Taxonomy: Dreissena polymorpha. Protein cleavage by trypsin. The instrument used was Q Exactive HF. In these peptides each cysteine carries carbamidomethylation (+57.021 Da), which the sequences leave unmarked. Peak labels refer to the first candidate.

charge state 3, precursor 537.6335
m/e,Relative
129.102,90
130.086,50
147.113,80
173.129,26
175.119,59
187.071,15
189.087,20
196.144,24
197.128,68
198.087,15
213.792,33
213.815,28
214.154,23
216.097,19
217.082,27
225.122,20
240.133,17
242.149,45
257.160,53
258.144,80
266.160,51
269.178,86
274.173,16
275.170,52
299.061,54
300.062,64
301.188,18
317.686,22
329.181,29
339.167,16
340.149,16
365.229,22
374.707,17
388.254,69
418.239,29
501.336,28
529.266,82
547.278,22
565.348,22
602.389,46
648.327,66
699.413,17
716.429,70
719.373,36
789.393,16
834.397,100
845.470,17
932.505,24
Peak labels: y1 +K (147.11); y2 +Q (275.17); y3 +L (388.25); y4 +L (501.34); y5 +T (602.39); y6 +N (716.43); y7 +E (845.47); y8 +S (932.51); b2 +HK (266.16); b3 +V (365.23); b5 +TV (565.35); y1-H2O (129.10); y1-NH3 (130.09); y2-H2O (257.16); y2-NH3 (258.14); b5-H2O++ (274.17); b7-H2O++ (374.71); int. NTL (329.18)
Assignment: HKVTVNSENTLLQK, probability 99%
Modified residues: none
Bonds covered: 11 of 13
Residues whose order the peaks leave open: H1-K2, T4-V5